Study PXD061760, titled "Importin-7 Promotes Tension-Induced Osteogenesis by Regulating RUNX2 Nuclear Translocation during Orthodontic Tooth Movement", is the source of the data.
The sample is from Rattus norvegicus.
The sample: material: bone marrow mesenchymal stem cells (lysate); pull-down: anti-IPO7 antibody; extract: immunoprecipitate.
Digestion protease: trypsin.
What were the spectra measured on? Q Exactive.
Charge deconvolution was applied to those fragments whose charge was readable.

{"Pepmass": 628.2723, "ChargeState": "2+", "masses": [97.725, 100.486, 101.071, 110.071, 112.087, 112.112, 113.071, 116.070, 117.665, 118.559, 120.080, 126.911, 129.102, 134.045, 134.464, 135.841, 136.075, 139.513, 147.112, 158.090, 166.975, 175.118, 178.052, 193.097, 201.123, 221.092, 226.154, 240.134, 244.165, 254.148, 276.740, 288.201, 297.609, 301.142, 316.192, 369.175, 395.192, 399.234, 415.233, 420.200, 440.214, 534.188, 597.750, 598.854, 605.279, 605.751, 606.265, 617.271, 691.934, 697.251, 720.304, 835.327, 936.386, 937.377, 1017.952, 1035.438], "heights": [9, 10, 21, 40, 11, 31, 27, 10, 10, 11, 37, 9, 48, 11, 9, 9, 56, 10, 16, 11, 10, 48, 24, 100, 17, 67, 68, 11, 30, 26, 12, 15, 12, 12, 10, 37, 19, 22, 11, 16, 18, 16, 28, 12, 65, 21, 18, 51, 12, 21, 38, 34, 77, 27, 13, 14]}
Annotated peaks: 175.118 (y1 +R), 420.200 (y4 +GMG), 605.279 (y6 +GQ), 720.304 (y7 +D), 835.327 (y8 +D), 936.386 (y9 +T), 1035.438 (y10 +V), 221.092 (b2 +GY), 158.090 (y1-17), 193.097 (a2), 101.071 (Imm-Q), 112.087 (Imm-R-17), 136.075 (Imm-Y)
Ranked matches:
* GYVTDDGQGMGR, 99%
Monoisotopic mass: 1254.5299 Da | Bonds covered: 7 of 11 | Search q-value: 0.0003 | Protein: Fragile X messenger ribonucleoprotein 1 (Fmr1, Q80WE1) | Position in protein: 438-449 | Taxon: Rattus norvegicus | Neutral mass: 1254.530 Da | Order not fixed by the main ion series: G1-Y2, G7-Q8, G9-G11